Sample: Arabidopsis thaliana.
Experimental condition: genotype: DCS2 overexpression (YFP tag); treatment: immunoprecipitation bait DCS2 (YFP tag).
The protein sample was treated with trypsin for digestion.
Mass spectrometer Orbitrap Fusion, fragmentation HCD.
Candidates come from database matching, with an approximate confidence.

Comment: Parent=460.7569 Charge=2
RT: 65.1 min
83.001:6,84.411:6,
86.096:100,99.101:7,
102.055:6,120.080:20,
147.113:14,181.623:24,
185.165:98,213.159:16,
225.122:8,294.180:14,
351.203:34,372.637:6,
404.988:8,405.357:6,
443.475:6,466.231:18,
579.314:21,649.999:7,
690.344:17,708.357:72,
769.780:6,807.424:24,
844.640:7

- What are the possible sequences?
  LVELDGFK
Conf.: 99%
Alternatives: none

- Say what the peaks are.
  {"147.113": "y1", "294.180": "y2", "351.203": "y3", "466.231": "y4", "579.314": "y5", "708.357": "y6", "807.424": "y7", "213.159": "b2", "690.344": "y6-H2O", "185.165": "a2", "86.096": "immonium L/I", "102.055": "immonium E", "120.080": "immonium F"}

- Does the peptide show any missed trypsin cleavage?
  Count: 0.

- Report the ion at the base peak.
  The identity of the m/z 86.096 peak is immonium L/I: the immonium ion of leucine or isoleucine.

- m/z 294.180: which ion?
  m/z 294.180 = y2; the last 2 residues (FK), charge 1+.